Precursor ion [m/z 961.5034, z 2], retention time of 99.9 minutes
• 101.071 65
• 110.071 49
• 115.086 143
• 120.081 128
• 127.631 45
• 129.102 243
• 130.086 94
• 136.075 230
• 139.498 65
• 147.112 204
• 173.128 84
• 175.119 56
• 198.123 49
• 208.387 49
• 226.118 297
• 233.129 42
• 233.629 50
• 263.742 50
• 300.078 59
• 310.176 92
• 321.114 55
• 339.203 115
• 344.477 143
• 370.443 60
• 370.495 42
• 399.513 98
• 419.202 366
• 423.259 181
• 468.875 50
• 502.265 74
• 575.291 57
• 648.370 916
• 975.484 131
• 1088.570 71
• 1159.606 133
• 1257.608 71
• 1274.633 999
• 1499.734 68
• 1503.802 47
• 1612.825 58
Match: RFDGVLASELADPQLYK
Match probability: 99%
Also possible: none found
PTMs: none
Formula: C87H136N22O27
Theoretical neutral mass: 1920.9945 Da
Error: -1.2 ppm
Intensity explained: 80%
Bond coverage: 9 of 16
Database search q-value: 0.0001
Protein: Methionine--tRNA ligase (metG, Q8X7E7)
Residues: 404-420
Observed mass: 1920.992 Da
Residues whose order the peaks leave open: R1-D3, G4-V5, L6-E9, P13-Q14
What each peak is:
* 1274.633 = b12
* 648.370 = y5
* 419.202 = b3
* 226.118 = int(PQ)
* 129.102 = y1-H2O
* 136.075 = immonium Y
* 147.112 = y1
* 423.259 = y3
* 1159.606 = b11
* 975.484 = b9
* 120.081 = immonium F
* 339.203 = int(PQL)
* 130.086 = y1-NH3
* 310.176 = y2
* 502.265 = int(PQLY)
* 1088.570 = b10
* 1257.608 = b12-NH3
* 1499.734 = b14
* 101.071 = immonium Q
* 1612.825 = b15
* 575.291 = b5
* 198.123 = int(PQ-CO)
* 1503.802 = y14

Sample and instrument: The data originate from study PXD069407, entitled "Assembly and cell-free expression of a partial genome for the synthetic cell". Recorded for this sample: material: cell-free expression reaction (PURE system); time: 16 h at 37 °C; extract: tryptic digest. Cleavage enzyme: trypsin. Acquisition was done on Q Exactive.